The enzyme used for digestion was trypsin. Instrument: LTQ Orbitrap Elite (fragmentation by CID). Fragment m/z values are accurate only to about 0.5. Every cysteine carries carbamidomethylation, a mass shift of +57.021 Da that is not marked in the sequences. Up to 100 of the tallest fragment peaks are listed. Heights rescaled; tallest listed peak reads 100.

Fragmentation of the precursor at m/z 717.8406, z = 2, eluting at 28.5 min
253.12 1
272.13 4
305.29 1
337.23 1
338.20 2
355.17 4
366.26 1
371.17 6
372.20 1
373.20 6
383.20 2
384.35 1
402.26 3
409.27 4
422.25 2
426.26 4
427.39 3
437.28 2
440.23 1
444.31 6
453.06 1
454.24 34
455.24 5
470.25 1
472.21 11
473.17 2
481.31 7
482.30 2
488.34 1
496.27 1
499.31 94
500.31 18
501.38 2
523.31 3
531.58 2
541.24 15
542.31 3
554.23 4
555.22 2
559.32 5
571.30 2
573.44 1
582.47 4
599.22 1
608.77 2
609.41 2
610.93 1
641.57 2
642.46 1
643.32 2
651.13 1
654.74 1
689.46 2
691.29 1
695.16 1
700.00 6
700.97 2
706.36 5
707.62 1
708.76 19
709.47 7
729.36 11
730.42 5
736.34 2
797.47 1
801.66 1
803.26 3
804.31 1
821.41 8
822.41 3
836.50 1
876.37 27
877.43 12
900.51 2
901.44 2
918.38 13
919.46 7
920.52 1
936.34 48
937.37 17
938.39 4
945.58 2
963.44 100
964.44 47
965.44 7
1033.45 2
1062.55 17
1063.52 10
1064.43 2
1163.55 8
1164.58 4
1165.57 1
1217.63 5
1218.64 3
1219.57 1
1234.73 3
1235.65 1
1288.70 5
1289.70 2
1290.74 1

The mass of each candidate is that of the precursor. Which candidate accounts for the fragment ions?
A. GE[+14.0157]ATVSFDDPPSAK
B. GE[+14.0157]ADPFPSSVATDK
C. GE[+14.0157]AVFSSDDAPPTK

Chosen: A (GE[+14.0157]ATVSFDDPPSAK). Matched b and y ions by option: 23 for A, 9 for B and 9 for C.

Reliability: 85%
Fragment ions:
* 963.44 = y9
* 499.31 = y5
* 936.34 = b9
* 964.44 = y9 iso1
* 454.24 = b5-H2O
* 876.37 = y8
* 708.76 = precursor-H2O^2
* 500.31 = y5 iso1
* 1062.55 = y10
* 937.37 = b9 iso1
* 541.24 = b6-H2O
* 918.38 = b9-H2O
* 877.43 = y8 iso1
* 729.36 = y7
* 472.21 = b5
* 1063.52 = y10 iso1
* 821.41 = b8
* 1163.55 = y11
* 481.31 = y5-H2O
* 919.46 = b9-H2O iso1
* 373.20 = b4
* 444.31 = a5
* 730.42 = y7 iso1
* 559.32 = b6
* 1288.70 = b13
* 706.36 = b7
* 582.47 = y11^2
* 1164.58 = y11 iso1
* 355.17 = b4-H2O
* 272.13 = b3
* 1234.73 = y12
* 402.26 = y4
* 542.31 = b6-H2O iso1
* 822.41 = b8 iso1
* 1289.70 = b13 iso1
* 473.17 = b5 iso1
* 1235.65 = y12 iso1